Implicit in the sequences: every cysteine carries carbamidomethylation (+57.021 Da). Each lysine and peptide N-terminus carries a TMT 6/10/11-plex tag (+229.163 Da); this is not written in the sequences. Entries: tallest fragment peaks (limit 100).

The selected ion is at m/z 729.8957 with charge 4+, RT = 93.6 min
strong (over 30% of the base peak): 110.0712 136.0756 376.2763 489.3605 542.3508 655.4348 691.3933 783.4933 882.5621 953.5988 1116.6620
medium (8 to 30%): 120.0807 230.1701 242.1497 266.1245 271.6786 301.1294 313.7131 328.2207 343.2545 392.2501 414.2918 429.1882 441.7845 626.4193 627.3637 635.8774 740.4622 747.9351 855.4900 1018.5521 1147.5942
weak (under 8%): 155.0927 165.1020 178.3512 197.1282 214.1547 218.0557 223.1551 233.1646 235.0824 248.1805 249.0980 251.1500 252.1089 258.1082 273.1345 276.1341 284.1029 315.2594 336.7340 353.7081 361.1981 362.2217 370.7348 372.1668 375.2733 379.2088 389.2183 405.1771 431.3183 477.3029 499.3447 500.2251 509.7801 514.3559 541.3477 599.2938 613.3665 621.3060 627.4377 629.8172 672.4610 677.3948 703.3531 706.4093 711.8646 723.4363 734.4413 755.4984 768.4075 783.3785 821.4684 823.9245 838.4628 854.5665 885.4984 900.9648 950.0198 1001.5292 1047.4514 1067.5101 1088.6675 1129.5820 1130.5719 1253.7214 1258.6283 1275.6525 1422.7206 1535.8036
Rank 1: LAQLQVAYHQLFQEYDNHIK, secure, 99%
Formula: C129[13C]8H208N32[15N]2O36 | Error: -5.6 ppm | Share of listed intensity explained: 85% | Bonds covered: 19 of 19 | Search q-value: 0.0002 | Source protein: NF-kappa-B essential modulator (IKBKG, Q9Y6K9) | Species: Homo sapiens | Precursor neutral mass: 2915.554 Da | Order not shown by the fragments: none
Interpreted peaks:
- 376.28: y1+
- 489.36: y2+
- 626.42: y3+
- 313.71: y3++
- 740.46: y4+
- 370.73: y4++
- 855.49: y5+
- 1018.55: y6+
- 509.78: y6++
- 1147.59: y7+
- 1275.65: y8+
- 1422.72: y9+
- 711.86: y9++
- 1535.80: y10+
- 768.41: y10++
- 900.96: y12++
- 343.25: b1+
- 414.29: b2+
- 542.35: b3+
- 655.43: b4+
- 783.49: b5+
- 882.56: b6+
- 953.60: b7+
- 1116.66: b8+
- 1253.72: b9+
- 627.36: b9++
- 691.39: b10++
- 747.94: b11++
- 821.47: b12++
- 885.50: b13++
- 950.02: b14++
- 723.44: y4-NH3+
- 362.22: y4-NH3++
- 838.46: y5-NH3+
- 1001.53: y6-NH3+
- 1129.58: y7-H2O+
- 1130.57: y7-NH3+
- 1258.63: y8-NH3+
- 629.82: y8-NH3++
- 703.35: y9-NH3++
- 823.92: y11-NH3++
- 315.26: a1+
- 514.36: a3+
- 627.44: a4+
- 755.50: a5+
- 854.57: a6+
- 1088.67: a8+
- 214.15: internal QL-CO
- 223.16: internal HI-CO
- 242.15: internal QL
- 251.15: internal HI
- 252.11: internal NH
- 258.11: internal QE
- 266.12: internal HQ
- 273.13: internal YH-CO
- 276.13: internal FQ
- 301.13: internal YH
- 372.17: internal AYH
- 379.21: internal HQL
- 389.22: internal QLF
- 405.18: internal FQE
- 429.19: internal YHQ
- 500.23: internal AYHQ
- 110.07: immonium H
- 120.08: immonium F
- 136.08: immonium Y
- 230.17: whole tag

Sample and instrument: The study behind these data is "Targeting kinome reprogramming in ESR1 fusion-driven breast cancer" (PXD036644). Species in the dataset: Homo sapiens and Mus musculus. Sample conditions: material: patient-derived xenograft tumor; clinical group: ER-positive breast cancer; fraction: 05. The digestion used trypsin. Instrument: LTQ Orbitrap (fragmentation by HCD).